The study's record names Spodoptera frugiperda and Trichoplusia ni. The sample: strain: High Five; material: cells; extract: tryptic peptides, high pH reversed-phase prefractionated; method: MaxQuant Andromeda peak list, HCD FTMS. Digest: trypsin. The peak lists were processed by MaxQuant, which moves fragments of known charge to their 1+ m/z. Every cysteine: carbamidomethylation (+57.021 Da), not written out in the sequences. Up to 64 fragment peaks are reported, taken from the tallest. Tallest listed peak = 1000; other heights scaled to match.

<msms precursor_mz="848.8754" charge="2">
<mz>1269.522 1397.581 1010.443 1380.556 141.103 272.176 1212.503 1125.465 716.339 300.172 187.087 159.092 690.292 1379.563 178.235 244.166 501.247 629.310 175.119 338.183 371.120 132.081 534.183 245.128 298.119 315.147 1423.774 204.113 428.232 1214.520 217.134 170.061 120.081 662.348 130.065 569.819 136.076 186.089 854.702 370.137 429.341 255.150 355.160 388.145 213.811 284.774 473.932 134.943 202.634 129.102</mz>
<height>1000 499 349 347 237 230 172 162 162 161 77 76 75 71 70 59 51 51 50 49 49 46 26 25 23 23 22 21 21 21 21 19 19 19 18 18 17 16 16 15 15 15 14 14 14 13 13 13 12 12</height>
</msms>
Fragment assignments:
* 136.076 = Y immonium
* 159.092 = W immonium
* 175.119 = y1
* 186.089 = internal-QG
* 272.176 = a2
* 300.172 = b2
* 315.147 = internal-WQ
* 338.183 = y2
* 388.145 = internal-QGSD
* 428.232 = b3
* 501.247 = y3
* 629.310 = y4
* 690.292 = y11-H2O++
* 716.339 = y5
* 1010.443 = y7
* 1125.465 = y8
* 1212.503 = y9
* 1269.522 = y10
* 1379.563 = y11-H2O
* 1380.556 = y11-NH3
* 1397.581 = y11
Best candidate: LWQGSDYMSQYYR, probability 0.99
Mods: none; Error: +0.7 ppm; Cleavages seen: 10 of 12; Order taken from the database: L1-W2, Y7-M8